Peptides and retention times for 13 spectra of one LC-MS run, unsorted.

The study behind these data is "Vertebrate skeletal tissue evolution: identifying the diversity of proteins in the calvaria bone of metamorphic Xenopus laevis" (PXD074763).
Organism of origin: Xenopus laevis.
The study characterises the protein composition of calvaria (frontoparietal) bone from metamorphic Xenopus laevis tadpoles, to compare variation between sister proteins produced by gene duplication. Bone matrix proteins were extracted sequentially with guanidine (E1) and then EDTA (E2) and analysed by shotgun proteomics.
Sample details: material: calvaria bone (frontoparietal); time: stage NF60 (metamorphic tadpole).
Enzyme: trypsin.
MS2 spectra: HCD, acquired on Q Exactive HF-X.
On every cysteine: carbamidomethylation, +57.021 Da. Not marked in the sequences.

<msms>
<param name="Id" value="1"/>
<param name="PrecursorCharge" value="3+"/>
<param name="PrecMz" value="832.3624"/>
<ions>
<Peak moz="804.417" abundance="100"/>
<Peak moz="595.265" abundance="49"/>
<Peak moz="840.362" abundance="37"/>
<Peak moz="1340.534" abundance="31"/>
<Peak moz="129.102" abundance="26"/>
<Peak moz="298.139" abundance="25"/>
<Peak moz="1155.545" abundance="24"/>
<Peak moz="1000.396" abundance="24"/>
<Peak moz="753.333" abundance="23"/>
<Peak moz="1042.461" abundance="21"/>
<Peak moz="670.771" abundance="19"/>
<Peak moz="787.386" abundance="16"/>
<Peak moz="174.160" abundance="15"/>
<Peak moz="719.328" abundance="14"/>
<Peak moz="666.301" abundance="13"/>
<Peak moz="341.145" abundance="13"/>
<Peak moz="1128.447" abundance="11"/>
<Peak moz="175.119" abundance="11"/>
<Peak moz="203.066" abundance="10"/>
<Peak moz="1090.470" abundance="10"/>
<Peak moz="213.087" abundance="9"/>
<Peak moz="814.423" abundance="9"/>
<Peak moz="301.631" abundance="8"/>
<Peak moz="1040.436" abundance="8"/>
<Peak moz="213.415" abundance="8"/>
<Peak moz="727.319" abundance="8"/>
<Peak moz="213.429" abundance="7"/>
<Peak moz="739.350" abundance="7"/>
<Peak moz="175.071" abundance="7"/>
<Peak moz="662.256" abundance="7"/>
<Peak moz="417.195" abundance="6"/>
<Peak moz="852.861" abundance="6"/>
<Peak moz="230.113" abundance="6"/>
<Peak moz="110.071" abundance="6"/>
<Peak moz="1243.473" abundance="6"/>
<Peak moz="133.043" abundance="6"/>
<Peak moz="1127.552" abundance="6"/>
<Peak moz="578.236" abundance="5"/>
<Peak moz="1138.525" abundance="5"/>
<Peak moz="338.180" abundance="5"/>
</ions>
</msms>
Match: DSLTTCIHNIPDQCSSAPCYR
Conf.: 99%
Fragment ions: 110.071: Imm-H, 133.043: Imm-C(cam), 175.071: a2+, 175.119: y1+, 203.066: b2+, 213.087: PD internal, 298.139: y4++, 338.180: y2+, 341.145: PDQ internal, 417.195: b4+, 578.236: y4-NH3+, 595.265: y4+, 662.256: y11-NH3++, 666.301: y5+, 670.771: y11++, 727.319: y12++, 739.350: b13-H2O++, 753.333: y6+, 840.362: y7+, 852.861: y14++, 1000.396: y8+, 1042.461: b9+, 1090.470: y18++, 1127.552: a10+, 1128.447: y9+, 1138.525: b10-NH3+, 1155.545: b10+, 1243.473: y10+, 1340.534: y11+
Elution time: 34.6 minutes

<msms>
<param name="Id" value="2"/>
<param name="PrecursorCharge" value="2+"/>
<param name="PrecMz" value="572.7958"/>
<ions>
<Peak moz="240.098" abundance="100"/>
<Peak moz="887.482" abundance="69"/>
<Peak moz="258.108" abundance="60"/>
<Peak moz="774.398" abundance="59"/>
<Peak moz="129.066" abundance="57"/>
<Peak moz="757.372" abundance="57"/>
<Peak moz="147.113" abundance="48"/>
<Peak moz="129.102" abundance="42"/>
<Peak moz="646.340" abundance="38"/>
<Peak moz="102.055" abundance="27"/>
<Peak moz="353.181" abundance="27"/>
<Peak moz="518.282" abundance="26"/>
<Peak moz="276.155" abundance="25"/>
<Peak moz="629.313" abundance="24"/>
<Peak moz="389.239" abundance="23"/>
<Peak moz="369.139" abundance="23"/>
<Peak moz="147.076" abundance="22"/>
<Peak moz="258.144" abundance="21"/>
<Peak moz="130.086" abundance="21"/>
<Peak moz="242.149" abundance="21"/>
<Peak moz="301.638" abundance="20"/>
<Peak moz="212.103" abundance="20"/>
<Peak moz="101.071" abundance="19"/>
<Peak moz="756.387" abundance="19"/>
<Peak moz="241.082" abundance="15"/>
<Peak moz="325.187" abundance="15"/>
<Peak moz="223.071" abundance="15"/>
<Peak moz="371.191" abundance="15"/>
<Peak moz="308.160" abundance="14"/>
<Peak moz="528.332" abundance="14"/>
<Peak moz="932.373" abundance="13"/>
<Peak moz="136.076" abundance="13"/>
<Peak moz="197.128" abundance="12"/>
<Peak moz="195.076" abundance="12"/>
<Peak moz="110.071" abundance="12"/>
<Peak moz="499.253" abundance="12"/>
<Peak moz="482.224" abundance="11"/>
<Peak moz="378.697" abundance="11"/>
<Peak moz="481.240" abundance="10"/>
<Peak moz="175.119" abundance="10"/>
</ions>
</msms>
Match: EQIQQELEK
Conf.: 99%
Fragment ions: 101.071: Imm-Q, 102.055: a1+, 129.102: y1-H2O+, 130.086: y1-NH3+, 147.113: y1+, 240.098: b2-H2O+, 241.082: b2-NH3+, 242.149: QI internal, 258.108: b2+, 258.144: y2-H2O+, 276.155: y2+, 353.181: b3-H2O+, 371.191: b3+, 378.697: y6-H2O++, 389.239: y3+, 481.240: b4-H2O+, 482.224: b4-NH3+, 499.253: b4+, 518.282: y4+, 629.313: y5-NH3+, 646.340: y5+, 756.387: y6-H2O+, 757.372: y6-NH3+, 774.398: y6+, 887.482: y7+
Elution time: 20.7 minutes

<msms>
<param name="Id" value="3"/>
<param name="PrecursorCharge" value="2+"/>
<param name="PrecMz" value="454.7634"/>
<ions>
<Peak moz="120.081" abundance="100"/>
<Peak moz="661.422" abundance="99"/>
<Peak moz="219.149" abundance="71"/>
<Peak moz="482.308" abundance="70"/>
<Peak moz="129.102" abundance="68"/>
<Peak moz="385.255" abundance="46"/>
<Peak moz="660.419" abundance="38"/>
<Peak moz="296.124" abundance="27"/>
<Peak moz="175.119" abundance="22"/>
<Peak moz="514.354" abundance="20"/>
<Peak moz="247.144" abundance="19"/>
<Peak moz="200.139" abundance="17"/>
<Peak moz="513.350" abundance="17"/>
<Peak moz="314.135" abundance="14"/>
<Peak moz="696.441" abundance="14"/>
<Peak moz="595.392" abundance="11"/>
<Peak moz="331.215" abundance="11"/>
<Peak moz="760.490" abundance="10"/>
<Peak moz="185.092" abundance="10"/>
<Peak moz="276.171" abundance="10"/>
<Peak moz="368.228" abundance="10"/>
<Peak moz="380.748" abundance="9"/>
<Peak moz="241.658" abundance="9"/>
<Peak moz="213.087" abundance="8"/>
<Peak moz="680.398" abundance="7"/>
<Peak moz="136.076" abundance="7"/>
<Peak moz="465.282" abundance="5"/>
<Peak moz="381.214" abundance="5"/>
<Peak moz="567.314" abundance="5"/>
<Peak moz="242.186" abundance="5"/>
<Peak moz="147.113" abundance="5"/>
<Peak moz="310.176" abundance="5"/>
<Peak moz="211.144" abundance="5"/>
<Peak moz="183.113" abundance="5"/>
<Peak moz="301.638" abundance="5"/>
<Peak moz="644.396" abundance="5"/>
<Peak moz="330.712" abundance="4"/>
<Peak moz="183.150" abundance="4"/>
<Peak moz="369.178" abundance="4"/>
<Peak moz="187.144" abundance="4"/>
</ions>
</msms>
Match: DPTLPPLR
Conf.: 99%
Fragment ions: 175.119: y1+, 185.092: a2+, 213.087: b2+, 241.658: y4++, 296.124: b3-H2O+, 314.135: b3+, 368.228: y3-NH3+, 385.255: y3+, 465.282: y4-NH3+, 482.308: y4+, 595.392: y5+, 696.441: y6+
Elution time: 30.9 minutes

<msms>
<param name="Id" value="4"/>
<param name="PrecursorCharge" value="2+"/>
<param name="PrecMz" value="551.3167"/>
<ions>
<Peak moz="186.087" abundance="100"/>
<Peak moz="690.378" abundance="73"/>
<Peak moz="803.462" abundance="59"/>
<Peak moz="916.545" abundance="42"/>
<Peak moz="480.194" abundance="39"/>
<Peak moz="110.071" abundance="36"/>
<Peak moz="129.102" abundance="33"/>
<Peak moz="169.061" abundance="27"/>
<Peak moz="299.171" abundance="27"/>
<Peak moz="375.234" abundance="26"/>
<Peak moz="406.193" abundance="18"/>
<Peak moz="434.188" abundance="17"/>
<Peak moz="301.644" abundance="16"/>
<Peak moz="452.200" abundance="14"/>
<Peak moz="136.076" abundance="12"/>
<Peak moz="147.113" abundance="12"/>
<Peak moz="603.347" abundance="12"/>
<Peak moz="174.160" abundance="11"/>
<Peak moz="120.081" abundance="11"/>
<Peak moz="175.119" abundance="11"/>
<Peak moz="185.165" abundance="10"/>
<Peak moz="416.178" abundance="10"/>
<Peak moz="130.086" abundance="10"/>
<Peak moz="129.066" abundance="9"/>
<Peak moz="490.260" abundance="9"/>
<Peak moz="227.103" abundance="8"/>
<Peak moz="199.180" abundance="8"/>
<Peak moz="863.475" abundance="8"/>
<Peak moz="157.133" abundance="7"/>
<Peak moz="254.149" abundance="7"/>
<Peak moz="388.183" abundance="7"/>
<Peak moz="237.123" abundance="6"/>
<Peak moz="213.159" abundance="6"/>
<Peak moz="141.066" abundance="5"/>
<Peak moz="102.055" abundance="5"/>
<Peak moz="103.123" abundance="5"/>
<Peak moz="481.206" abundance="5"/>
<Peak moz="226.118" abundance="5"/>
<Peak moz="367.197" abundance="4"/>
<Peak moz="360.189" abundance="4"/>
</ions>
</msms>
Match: GQLLSLDSIR
Conf.: 99%
Fragment ions: 169.061: b2-NH3+, 175.119: y1+, 186.087: b2+, 299.171: b3+, 375.234: y3+, 490.260: y4+, 603.347: y5+, 690.378: y6+, 803.462: y7+, 916.545: y8+
Elution time: 39.8 minutes

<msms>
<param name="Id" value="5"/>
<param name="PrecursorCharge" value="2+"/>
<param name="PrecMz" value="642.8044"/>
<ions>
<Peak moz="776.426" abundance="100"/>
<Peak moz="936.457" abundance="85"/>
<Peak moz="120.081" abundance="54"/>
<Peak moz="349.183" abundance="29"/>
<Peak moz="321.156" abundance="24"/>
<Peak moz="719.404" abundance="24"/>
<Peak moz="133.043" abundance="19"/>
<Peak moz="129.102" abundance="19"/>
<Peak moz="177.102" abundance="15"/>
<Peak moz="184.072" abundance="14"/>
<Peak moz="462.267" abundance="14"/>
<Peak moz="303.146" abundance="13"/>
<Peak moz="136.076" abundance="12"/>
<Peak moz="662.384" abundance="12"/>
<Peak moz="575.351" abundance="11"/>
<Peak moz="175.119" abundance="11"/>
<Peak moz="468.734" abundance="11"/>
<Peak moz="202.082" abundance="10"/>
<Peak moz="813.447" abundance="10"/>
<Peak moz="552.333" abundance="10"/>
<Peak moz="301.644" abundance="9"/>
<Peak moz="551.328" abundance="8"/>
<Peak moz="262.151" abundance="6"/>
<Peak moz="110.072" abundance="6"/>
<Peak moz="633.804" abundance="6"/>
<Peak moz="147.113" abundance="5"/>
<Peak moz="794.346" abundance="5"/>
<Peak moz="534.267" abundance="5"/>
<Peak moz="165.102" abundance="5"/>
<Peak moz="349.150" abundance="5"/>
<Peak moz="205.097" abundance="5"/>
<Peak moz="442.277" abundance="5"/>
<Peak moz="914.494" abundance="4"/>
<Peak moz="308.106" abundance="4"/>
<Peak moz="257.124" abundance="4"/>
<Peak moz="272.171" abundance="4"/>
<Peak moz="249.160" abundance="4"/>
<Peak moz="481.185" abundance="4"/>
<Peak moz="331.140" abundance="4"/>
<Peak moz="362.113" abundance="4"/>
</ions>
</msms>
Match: GSGFCGGSLISSR
Conf.: 99%
Fragment ions: 120.081: Imm-F, 133.043: Imm-C(cam), 175.119: y1+, 177.102: GF-CO internal, 184.072: b3-H2O+, 202.082: b3+, 205.097: GF internal, 262.151: y2+, 308.106: FC internal, 321.156: a4+, 331.140: b4-H2O+, 349.150: b4+, 349.183: y3+, 362.113: CGGS internal, 462.267: y4+, 468.734: y9++, 575.351: y5+, 633.804: prec-H2O++, 662.384: y6+, 719.404: y7+, 776.426: y8+, 936.457: y9+
Elution time: 28.6 minutes

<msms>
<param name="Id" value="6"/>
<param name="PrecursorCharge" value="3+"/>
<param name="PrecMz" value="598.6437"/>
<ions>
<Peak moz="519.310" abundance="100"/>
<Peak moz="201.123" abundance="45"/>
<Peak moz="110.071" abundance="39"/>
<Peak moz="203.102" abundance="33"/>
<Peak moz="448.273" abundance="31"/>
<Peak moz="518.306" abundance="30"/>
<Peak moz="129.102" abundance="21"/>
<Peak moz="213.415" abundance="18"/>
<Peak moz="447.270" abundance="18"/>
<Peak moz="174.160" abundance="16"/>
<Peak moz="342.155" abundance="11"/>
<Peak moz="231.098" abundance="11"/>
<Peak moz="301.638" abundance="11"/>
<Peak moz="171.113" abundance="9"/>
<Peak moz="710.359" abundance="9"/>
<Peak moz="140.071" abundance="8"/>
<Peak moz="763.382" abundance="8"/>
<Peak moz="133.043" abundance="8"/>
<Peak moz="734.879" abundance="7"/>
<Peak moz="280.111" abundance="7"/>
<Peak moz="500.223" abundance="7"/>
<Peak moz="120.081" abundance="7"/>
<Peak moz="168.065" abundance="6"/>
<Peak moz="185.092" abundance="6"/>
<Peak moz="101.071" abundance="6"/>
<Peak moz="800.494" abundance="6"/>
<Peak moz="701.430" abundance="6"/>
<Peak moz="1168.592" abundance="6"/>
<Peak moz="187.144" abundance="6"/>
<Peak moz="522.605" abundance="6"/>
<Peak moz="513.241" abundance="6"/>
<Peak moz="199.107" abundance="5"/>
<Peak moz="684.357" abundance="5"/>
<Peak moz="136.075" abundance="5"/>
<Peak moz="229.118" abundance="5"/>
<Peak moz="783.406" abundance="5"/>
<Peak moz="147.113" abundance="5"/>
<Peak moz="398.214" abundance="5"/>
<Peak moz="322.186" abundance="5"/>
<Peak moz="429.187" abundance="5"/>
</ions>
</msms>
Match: DLPTSIYQLHLDHNK
Conf.: 99%
Fragment ions: 101.071: Imm-Q, 110.071: Imm-H, 129.102: y1-H2O+, 136.075: Imm-Y, 147.113: y1+, 201.123: a2+, 229.118: b2+, 398.214: y3+, 513.241: y4+, 522.605: y13+++, 684.357: y11++, 734.879: y12++, 763.382: y6+, 783.406: y13++, 1168.592: b10+
Elution time: 36.6 minutes

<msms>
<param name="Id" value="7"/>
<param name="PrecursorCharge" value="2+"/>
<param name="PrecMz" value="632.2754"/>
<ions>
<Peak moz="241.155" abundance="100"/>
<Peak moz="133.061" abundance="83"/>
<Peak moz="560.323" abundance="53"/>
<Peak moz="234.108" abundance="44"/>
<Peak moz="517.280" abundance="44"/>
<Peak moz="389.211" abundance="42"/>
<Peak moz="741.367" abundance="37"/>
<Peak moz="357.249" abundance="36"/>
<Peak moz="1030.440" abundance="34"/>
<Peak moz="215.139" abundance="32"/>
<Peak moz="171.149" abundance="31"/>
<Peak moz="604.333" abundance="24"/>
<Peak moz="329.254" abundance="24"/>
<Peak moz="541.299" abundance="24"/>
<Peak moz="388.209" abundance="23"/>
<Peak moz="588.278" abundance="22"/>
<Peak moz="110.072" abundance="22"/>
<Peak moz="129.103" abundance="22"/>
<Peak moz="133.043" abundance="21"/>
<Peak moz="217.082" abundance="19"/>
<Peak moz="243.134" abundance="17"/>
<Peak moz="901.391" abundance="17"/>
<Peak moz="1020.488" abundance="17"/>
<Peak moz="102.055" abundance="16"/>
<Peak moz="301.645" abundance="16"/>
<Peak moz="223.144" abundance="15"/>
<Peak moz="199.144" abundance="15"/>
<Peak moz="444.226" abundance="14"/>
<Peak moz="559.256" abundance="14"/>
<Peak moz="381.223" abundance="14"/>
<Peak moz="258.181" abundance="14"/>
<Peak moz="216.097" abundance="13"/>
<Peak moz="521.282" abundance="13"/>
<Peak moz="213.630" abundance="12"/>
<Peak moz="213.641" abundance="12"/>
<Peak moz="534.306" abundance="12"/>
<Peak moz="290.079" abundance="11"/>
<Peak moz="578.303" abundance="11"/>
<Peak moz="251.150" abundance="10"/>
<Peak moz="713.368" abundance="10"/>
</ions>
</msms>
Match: VVAHNGYCETN
Conf.: 99%
Fragment ions: 102.055: Imm-E, 110.072: Imm-H, 133.043: Imm-C(cam), 133.061: y1+, 171.149: a2+, 199.144: b2+, 216.097: y2-H2O+, 217.082: y2-NH3+, 234.108: y2+, 521.282: b5+, 578.303: b6+, 713.368: a7+, 741.367: b7+, 901.391: b8+, 1030.440: b9+
Elution time: 13.8 minutes

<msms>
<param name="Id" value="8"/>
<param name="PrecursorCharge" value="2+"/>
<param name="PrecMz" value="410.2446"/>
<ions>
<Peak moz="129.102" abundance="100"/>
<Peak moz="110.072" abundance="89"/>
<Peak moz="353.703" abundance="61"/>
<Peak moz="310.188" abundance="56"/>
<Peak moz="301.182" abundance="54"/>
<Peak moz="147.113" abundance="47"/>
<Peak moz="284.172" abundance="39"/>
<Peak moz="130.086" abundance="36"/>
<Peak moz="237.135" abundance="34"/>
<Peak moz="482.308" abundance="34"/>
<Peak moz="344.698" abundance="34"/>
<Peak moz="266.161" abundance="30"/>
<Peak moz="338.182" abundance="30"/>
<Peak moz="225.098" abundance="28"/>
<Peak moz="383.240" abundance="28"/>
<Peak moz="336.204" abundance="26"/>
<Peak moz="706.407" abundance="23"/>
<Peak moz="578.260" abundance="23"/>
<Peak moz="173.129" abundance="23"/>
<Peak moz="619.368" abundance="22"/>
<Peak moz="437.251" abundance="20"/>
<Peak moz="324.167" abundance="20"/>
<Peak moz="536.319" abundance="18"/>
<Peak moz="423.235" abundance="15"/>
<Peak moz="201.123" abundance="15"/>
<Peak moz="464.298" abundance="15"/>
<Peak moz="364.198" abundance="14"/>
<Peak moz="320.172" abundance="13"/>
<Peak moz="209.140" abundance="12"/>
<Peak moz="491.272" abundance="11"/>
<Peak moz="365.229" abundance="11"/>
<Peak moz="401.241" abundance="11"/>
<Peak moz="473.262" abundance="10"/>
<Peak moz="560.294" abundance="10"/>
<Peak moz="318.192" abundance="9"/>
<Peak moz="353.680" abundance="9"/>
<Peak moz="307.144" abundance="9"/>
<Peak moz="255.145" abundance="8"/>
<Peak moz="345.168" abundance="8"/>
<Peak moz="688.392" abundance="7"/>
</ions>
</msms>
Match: LSHVVHK
Conf.: 99%
Fragment ions: 110.072: Imm-H, 129.102: y1-H2O+, 130.086: y1-NH3+, 147.113: y1+, 173.129: a2+, 201.123: b2+, 209.140: HV-CO internal, 225.098: SH internal, 237.135: HV internal, 266.161: y2-H2O+, 284.172: y2+, 310.188: y5++, 320.172: b3-H2O+, 324.167: SHV internal, 336.204: HVV internal, 338.182: b3+, 344.698: y6-H2O++, 353.703: y6++, 365.229: y3-H2O+, 383.240: y3+, 401.241: prec-H2O++, 423.235: SHVV internal, 437.251: b4+, 464.298: y4-H2O+, 473.262: HVVH internal, 482.308: y4+, 536.319: b5+, 619.368: y5+, 688.392: y6-H2O+, 706.407: y6+
Elution time: 11.0 minutes

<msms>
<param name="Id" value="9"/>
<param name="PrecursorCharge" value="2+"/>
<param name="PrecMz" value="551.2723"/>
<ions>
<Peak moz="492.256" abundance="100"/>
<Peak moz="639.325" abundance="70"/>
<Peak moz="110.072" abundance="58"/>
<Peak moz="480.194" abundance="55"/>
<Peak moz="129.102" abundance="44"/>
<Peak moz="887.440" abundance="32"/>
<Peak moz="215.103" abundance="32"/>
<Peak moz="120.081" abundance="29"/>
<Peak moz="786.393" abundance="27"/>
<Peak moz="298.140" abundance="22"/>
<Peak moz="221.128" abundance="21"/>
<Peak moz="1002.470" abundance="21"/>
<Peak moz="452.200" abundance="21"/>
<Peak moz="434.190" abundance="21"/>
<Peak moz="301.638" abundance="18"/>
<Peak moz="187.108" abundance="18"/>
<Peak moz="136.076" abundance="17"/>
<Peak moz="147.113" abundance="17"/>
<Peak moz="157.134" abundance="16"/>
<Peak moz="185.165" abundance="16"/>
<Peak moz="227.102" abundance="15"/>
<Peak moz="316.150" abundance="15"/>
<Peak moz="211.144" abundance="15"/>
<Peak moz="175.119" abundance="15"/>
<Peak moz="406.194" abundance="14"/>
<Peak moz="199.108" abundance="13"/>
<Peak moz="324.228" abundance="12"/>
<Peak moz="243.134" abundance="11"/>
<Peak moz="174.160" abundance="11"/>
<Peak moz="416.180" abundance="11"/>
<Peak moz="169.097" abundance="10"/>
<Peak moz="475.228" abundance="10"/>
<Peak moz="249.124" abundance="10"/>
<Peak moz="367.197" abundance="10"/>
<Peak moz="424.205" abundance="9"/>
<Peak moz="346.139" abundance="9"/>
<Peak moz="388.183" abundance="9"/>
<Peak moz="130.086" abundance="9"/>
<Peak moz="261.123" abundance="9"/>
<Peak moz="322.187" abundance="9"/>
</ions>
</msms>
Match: VDTFFPYGR
Conf.: 99%
Fragment ions: 120.081: Imm-F, 136.076: Imm-Y, 175.119: y1+, 187.108: a2+, 215.103: b2+, 221.128: TF-CO internal, 249.124: TF internal, 261.123: PY internal, 298.140: b3-H2O+, 316.150: b3+, 475.228: y4-NH3+, 492.256: y4+, 639.325: y5+, 786.393: y6+, 887.440: y7+, 1002.470: y8+
Elution time: 39.1 minutes

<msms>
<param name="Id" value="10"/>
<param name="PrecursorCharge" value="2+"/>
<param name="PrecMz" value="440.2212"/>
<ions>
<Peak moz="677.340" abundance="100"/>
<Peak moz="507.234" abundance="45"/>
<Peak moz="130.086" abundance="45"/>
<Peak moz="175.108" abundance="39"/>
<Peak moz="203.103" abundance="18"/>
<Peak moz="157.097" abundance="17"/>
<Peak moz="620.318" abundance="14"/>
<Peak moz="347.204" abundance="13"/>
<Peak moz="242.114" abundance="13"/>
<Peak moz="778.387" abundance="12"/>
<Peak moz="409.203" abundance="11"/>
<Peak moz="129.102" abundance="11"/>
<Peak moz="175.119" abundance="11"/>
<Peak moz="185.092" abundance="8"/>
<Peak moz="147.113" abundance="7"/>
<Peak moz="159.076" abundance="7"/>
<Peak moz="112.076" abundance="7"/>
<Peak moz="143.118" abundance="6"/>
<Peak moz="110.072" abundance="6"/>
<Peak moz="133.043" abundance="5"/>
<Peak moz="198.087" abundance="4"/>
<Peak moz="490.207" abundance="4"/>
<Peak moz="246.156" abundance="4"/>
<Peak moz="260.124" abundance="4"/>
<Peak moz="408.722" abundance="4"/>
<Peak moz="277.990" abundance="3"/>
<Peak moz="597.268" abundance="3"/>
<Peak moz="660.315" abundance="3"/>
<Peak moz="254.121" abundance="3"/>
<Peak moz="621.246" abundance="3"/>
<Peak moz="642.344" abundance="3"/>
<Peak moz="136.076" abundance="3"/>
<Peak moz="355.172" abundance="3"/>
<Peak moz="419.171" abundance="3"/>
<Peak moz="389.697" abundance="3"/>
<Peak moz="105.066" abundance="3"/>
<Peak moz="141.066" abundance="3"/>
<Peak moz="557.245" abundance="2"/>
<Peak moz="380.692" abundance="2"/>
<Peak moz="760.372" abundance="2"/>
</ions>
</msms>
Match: TTGLCTAR
Conf.: 99%
Fragment ions: 133.043: Imm-C(cam), 141.066: TG-H2O internal, 159.076: TG internal, 175.108: a2+, 175.119: y1+, 185.092: b2-H2O+, 203.103: b2+, 242.114: b3-H2O+, 246.156: y2+, 254.121: y4++, 260.124: b3+, 347.204: y3+, 380.692: y7-H2O++, 389.697: y7++, 490.207: y4-NH3+, 507.234: y4+, 620.318: y5+, 660.315: y6-NH3+, 677.340: y6+, 760.372: y7-H2O+, 778.387: y7+
Elution time: 13.7 minutes

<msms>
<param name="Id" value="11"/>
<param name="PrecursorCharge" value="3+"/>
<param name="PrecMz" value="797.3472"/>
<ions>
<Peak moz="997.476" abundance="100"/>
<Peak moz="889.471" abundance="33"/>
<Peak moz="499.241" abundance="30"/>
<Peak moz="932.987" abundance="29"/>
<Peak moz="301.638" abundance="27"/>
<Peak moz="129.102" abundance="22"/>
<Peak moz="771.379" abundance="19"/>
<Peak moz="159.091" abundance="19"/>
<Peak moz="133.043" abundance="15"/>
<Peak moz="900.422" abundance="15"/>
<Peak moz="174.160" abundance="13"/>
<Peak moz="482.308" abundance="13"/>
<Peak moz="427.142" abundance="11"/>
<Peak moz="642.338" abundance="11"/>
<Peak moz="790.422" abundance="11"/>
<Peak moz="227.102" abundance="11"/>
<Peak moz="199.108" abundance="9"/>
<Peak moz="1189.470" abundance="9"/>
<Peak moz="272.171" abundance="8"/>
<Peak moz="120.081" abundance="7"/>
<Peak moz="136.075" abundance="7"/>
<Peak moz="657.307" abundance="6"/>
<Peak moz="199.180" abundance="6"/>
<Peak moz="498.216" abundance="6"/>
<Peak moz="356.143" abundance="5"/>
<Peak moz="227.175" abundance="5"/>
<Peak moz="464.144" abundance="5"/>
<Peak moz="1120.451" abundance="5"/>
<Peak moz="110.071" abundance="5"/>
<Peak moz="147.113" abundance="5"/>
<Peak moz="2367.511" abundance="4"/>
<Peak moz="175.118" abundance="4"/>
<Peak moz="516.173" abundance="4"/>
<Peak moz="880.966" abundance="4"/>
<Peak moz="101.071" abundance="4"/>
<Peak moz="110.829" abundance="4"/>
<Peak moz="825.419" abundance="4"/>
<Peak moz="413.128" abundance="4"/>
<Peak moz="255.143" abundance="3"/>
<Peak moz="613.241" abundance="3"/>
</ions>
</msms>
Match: LLDEGESCTDCIPEECPLPR
Conf.: 99%
Fragment ions: 133.043: Imm-C(cam), 175.118: y1+, 199.108: PE-CO internal, 199.180: a2+, 227.102: PE internal, 227.175: b2+, 255.143: y2-NH3+, 272.171: y2+, 356.143: PEE internal, 464.144: SCTD internal, 482.308: y4+, 499.241: y8++, 516.173: PEEC internal, 642.338: y5+, 657.307: b6+, 771.379: y6+, 900.422: y7+, 997.476: y8+, 1120.451: b10+
Elution time: 41.0 minutes

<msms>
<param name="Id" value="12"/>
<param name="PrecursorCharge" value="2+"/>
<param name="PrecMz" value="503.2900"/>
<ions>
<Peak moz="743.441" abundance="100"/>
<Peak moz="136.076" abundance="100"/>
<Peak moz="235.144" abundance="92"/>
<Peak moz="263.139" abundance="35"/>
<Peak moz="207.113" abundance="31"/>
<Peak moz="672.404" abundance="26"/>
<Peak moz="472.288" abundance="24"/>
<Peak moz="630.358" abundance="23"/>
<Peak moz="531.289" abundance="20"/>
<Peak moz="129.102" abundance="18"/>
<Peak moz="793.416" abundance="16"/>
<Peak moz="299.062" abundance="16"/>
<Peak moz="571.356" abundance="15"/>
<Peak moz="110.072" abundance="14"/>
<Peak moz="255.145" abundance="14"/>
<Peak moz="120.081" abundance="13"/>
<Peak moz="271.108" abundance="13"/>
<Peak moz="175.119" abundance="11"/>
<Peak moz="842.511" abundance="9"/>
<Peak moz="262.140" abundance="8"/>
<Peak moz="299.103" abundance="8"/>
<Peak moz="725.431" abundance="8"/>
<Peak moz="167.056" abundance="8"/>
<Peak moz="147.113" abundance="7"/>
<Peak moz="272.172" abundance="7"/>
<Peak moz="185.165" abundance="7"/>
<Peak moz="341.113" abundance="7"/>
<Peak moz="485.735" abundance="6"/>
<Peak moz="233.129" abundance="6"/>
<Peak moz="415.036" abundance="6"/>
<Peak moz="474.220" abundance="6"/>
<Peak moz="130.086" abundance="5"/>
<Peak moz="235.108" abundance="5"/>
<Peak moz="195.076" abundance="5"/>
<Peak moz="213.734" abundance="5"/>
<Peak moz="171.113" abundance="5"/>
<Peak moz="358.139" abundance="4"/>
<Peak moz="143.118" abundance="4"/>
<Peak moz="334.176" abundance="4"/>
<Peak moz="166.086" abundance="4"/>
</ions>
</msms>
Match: YVAISSPLR
Conf.: 95%
Fragment ions: 136.076: Imm-Y, 143.118: VA-CO internal, 171.113: VA internal, 175.119: y1+, 235.144: a2+, 263.139: b2+, 334.176: b3+, 472.288: y4+, 672.404: y6+, 725.431: y7-H2O+, 743.441: y7+, 842.511: y8+
Elution time: 28.5 minutes

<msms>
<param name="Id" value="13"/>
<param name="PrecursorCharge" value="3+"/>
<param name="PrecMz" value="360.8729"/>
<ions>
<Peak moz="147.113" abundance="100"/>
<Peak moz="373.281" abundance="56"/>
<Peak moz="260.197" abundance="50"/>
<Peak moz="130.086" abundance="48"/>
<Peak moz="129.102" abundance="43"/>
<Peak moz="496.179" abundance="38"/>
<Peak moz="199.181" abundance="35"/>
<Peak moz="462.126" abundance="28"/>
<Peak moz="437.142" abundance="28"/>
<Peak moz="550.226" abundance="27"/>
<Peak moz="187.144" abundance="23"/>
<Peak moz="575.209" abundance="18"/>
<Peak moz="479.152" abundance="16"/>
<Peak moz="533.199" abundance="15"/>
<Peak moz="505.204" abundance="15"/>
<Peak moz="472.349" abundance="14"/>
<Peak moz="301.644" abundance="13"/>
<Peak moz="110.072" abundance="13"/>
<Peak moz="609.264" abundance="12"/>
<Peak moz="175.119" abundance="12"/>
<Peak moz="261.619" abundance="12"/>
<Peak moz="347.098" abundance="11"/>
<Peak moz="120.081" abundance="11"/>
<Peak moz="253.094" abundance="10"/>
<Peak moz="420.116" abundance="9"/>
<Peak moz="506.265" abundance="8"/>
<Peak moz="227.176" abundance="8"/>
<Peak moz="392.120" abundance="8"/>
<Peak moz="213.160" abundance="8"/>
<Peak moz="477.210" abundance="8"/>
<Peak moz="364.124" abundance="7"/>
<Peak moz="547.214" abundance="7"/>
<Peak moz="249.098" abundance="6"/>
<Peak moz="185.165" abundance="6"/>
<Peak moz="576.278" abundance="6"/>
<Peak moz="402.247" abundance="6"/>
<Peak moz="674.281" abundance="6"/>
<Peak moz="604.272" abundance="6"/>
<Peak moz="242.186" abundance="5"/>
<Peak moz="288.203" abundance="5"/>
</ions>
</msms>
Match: NEHDIVLIK
Conf.: 99%
Fragment ions: 110.072: Imm-H, 129.102: y1-H2O+, 130.086: y1-NH3+, 147.113: y1+, 185.165: IV-CO internal, 187.144: y3++, 199.181: LI-CO internal, 213.160: IV internal, 227.176: LI internal, 242.186: y2-H2O+, 253.094: HD internal, 260.197: y2+, 364.124: b3-NH3+, 373.281: y3+, 472.349: y4+, 479.152: b4-NH3+, 496.179: b4+, 609.264: b5+
Elution time: 21.8 minutes